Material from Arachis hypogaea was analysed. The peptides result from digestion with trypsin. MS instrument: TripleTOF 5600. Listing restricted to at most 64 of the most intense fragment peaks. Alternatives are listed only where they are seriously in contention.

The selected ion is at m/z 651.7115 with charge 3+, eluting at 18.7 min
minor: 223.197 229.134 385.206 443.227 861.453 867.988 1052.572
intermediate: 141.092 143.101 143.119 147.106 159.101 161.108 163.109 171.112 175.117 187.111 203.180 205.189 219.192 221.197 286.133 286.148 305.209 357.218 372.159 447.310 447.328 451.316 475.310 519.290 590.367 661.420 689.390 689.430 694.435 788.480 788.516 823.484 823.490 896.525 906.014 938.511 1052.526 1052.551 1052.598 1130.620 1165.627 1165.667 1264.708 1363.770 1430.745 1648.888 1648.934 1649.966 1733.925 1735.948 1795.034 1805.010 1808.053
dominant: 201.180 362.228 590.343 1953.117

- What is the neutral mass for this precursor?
  It is 1952.113 Da, since (m/z − 1.00728) × 3 gives that value.

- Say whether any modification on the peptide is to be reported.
  The answer is yes: an iTRAQ 8-plex tag on the N-terminus and an iTRAQ 8-plex tag on K11.

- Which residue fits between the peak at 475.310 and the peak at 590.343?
  Observed difference: 115.033. Matching residue: aspartate (D). Residue mass: 115.027.

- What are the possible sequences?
  - [iTRAQ8plex]-GIDVVLNDESK[iTRAQ8plex]R, probability 99%

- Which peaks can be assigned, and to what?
  * 175.117 = y1
* 694.435 = y3
* 823.490 = y4
* 938.511 = y5
* 1052.572 = y6
* 1165.667 = y7
* 1264.708 = y8
* 1363.770 = y9
* 362.228 = b1
* 475.310 = b2
* 590.343 = b3
* 788.480 = b5
* 1130.620 = b8
* 447.328 = a2
* 1953.117 = precursor
* 305.209 = tag ion

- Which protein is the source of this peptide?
  Uncharacterized protein (Ahy_A07g037359, A0A445CIH8), residues 22 to 33 (shared; other genes: 2).

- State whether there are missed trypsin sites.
  1, located after K11.

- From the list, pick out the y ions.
  y1, y3, y4, y5, y6, y7, y8 and y9.